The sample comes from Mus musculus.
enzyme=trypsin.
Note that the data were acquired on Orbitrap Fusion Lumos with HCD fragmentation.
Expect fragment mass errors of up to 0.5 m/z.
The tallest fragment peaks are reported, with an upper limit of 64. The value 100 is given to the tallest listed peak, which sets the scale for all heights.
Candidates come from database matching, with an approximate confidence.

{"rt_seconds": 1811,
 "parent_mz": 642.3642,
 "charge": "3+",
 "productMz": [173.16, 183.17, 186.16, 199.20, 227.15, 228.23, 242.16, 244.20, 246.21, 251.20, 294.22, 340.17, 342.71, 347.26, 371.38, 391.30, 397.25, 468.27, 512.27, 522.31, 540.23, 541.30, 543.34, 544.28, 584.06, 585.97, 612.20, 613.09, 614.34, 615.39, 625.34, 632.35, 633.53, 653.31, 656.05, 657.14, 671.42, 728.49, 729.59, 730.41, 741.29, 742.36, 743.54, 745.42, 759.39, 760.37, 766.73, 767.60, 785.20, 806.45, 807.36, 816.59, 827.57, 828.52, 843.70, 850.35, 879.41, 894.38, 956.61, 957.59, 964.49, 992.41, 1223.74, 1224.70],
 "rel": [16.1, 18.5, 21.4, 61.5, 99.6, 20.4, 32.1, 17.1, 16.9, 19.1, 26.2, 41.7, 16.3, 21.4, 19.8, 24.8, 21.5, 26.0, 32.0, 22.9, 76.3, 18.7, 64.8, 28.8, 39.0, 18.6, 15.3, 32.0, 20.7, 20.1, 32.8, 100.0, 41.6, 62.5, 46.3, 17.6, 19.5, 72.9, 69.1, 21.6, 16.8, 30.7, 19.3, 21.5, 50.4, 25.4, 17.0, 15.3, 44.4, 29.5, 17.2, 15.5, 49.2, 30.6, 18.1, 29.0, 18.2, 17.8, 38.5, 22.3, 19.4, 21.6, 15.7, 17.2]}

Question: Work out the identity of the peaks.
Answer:
y(2) 246.21
y(3) 347.26
y(5) 543.34
y(6) 671.42
y(7) 728.49
y(8) 827.57
y(9) 956.61
y(11)²⁺ 584.06
y(12) 1223.74
y(13)²⁺ 656.05
y(16)²⁺ 850.35
b(2) 227.15
b(3) 340.17
b(4) 468.27
b(7) 759.39
b(7)-H2O 741.29
b(7)-NH3 742.36
a(2) 199.20
y(5) isotope 544.28
b(7)-NH3 isotope 743.54
b(7) isotope 760.37
y(8) isotope 828.52
y(9) isotope 957.59

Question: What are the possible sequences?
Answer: PEIQFSGPLEVGKPVTVK
Match probability: 0.99

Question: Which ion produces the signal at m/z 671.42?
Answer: m/z 671.42: y(6), the last 6 residues (KPVTVK), charge 1+.

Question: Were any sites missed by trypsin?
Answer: Missed sites: 0.

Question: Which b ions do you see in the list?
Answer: b2, b3, b4 and b7.